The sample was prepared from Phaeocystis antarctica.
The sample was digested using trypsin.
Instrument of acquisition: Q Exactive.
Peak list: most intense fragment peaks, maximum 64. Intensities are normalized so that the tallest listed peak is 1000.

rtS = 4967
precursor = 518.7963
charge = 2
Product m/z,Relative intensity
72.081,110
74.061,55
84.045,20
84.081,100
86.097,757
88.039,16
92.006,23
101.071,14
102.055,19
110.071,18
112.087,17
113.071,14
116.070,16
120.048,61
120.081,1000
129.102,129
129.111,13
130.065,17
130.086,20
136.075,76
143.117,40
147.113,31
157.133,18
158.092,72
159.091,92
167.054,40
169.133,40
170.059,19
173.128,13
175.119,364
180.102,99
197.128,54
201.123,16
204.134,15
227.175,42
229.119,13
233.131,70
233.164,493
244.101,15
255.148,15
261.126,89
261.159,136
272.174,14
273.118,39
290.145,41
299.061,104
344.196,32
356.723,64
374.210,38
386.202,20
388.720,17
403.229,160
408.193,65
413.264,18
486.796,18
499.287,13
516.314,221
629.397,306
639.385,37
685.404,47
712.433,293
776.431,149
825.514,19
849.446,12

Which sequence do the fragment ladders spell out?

Charge 2+ and m/z 518.7963 put the neutral mass of the precursor at 1035.578 Da.

From a start of water plus a proton (19.018), the y ions read from the C-terminal end:
y1 175.119: +156.101 = R
y2 290.145: +115.026 = D
y3 403.229: +113.084 = L/I
y4 516.314: +113.085 = L/I
y5 629.397: +113.083 = L/I
y6 776.431: +147.034 = M(+15.99)
Whole peptide (MH+) minus the last y ion: 260.15 = a gap that may be F + L/I (this step gives no order)

With a proton (1.007) as the starting point, the b ladder from the N-terminus reads:
b2 261.159: +260.152 = a gap that may be F + L/I (this step gives no order)
b3 408.193: +147.034 = M(+15.99)

Reading, N- to C-terminus: <gap 260.152>M[Oxidation]LLLDR (unresolved stretches are given as masses). I and L are not distinguished.

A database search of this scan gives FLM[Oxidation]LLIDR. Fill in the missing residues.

- FL: calculated 260.152, observed 260.152
Its calculated mass is 1035.579 Da, and the precursor gives 1035.578.

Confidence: 0.99
Assigned peaks: imm L/I at 86.097, imm D at 88.039, imm R-NH3 at 112.087, imm F at 120.081, y1-NH3 at 158.092, y1 at 175.119, internal ID-CO at 201.123, internal LL at 227.175, internal ID at 229.119, internal LM[Oxidation]-CO at 233.131, a2 at 233.164, internal LM[Oxidation] at 261.126, b2 at 261.159, y2-NH3 at 273.118, y2 at 290.145, b3-CH4SO at 344.196, y6-CH4SO++ at 356.723, internal LM[Oxidation]L at 374.210, y3-NH3 at 386.202, y6++ at 388.720, y3 at 403.229, b3 at 408.193, parent-CH4SO++ at 486.796, y4-NH3 at 499.287, y4 at 516.314, y5 at 629.397, y6-CH4SO at 712.433, y6 at 776.431, y7-CH4SO at 825.514